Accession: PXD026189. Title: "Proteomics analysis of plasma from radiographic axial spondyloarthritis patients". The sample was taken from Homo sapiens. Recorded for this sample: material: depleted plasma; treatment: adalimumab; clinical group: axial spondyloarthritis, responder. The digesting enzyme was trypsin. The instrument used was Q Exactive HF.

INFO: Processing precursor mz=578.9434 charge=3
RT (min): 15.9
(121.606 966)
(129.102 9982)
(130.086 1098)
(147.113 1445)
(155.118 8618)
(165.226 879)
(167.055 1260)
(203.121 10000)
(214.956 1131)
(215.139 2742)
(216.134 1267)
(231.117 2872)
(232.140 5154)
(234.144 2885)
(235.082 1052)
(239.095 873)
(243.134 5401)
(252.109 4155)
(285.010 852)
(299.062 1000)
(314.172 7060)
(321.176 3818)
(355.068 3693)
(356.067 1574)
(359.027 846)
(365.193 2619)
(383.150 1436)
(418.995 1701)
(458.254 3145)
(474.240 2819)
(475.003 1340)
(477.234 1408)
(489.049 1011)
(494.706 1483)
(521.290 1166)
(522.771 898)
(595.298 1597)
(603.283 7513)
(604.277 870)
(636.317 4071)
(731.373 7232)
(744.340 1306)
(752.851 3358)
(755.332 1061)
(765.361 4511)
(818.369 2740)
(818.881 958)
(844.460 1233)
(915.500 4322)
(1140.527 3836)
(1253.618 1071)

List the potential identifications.
VMNHIC(+57.02)SKQ(+0.98)DSISSK (prob. 99%)

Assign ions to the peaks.
y1-18 at 129.102; y1-17 at 130.086; y1 at 147.113; a2 at 203.121; y2-18 at 216.134; b2 at 231.117; y2 at 234.144; y3 at 321.176; internal NHI at 365.193; internal MNH at 383.150; y5 at 521.290; b5 at 595.298; y6 at 636.317; y13-17^2 at 744.340; y13^2 at 752.851; b6 at 755.332; y7 at 765.361; y14^2 at 818.369; y10 at 1140.527; y11 at 1253.618

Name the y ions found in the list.
y1, y2, y3, y5, y6, y7, y10, y11, y13 and y14.

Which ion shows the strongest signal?
m/z 203.121: a2, the first 2 residues (VM), charge 1+, minus CO.